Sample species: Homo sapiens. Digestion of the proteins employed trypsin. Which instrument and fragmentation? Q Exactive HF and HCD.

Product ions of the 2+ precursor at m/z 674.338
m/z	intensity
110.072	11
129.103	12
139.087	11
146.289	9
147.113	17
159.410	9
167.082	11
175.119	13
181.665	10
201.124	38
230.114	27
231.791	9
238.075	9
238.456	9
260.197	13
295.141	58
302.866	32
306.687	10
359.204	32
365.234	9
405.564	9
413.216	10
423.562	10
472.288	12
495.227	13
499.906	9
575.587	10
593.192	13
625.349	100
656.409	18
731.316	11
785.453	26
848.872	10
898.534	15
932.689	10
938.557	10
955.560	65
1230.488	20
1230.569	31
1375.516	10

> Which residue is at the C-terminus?
Arginine, i.e. R.

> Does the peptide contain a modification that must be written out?
Yes. To be listed: phosphorylation on S1.

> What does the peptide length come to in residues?
A total of 12 residues.

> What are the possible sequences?
S[+79.9663]PQGLELALPSR
ID confidence: 99%
Runners-up: none close

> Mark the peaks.
  167.082 b2-H3PO4
  175.119 y1
  295.141 b3-H3PO4
  359.204 y3
  472.288 y4
  625.349 p-H3PO4++
  656.409 y6
  785.453 y7
  898.534 y8
  955.560 y9

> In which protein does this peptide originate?
Ankyrin-2 (ANK2, Q01484), residues 2405 to 2416.

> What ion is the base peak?
At m/z 625.349 the ion is p-H3PO4++, which denotes the whole peptide after loss of phosphoric acid.

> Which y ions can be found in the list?
y1, y3, y4, y6, y7, y8 and y9.

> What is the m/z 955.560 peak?
The identity of the m/z 955.560 peak is y9: the last 9 residues (GLELALPSR), charge 1+.